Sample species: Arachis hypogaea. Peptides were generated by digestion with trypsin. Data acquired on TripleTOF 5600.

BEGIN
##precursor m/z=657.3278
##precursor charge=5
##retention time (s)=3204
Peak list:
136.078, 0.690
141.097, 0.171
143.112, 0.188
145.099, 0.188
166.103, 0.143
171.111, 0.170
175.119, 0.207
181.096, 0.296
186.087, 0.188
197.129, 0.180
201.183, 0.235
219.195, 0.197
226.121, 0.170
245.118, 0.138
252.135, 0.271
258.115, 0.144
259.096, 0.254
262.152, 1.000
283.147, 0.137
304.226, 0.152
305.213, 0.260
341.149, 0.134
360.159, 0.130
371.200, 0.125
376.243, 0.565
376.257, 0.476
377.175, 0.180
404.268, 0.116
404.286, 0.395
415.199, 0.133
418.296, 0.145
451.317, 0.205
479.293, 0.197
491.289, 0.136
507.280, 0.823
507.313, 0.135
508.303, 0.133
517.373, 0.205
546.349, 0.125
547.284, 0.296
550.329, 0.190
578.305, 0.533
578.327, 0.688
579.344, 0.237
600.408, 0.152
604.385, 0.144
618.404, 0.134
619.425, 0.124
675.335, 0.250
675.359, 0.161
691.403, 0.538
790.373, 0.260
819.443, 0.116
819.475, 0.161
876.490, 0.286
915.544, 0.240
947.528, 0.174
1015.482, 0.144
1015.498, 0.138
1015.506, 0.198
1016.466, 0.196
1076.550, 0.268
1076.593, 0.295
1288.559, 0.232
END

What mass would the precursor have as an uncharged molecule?
The neutral mass is 3281.603 Da, from (m/z − 1.00728) × 5.

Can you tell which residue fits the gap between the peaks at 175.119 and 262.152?
The separation is 87.033, consistent with serine (S) at residue mass 87.032.

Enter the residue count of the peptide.
28 amino acid residues.

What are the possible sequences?
1) [iTRAQ8plex]-AMALQGAEILFYPTAIGSEPQDQGLDSR, probability 0.99

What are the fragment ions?
262.152 y2 | 507.280 b2 | 136.078 immonium Y | 578.327 b3 | 376.243 b1 | 691.403 b4 | 547.284 y5 | 876.490 b6 | 1076.550 b8 | 305.213 tag ion | 790.373 y7 | 675.335 y6 | 1288.559 y12 | 175.119 y1 | 479.293 a2 | 550.329 a3 | 186.087 int QG | 377.175 y3 | 947.528 b7 | 171.111 int IG | 819.475 b5 | 1015.482 y9

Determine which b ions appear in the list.
b1, b2, b3, b4, b5, b6, b7 and b8.

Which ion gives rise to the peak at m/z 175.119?
Ion y1 is the peak at m/z 175.119: the last residue (R), charge 1+.

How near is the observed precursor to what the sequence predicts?
The calculated m/z comes out at 657.3382, for an error of -15.8 ppm.